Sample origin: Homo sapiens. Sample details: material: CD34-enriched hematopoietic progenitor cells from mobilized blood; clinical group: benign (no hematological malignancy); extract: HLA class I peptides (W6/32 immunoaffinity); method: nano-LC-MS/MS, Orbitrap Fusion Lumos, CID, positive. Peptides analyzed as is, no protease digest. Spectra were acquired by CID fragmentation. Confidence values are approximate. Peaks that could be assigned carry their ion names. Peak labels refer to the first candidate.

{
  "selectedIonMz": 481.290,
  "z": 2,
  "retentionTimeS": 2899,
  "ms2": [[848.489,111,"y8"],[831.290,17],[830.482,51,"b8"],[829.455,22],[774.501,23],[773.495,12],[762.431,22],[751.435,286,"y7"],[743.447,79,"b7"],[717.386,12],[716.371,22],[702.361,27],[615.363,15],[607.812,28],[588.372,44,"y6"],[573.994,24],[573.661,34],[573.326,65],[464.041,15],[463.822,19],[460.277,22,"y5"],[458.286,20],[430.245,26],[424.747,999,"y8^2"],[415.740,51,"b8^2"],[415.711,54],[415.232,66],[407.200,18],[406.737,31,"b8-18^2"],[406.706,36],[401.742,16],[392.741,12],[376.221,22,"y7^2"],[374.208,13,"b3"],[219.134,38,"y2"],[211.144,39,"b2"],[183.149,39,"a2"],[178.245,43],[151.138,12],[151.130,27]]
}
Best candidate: LPYKAGLSL
Conf.: 90%
Next best: IPYKQLTV (5%)
Calculated mass: 960.5644 Da; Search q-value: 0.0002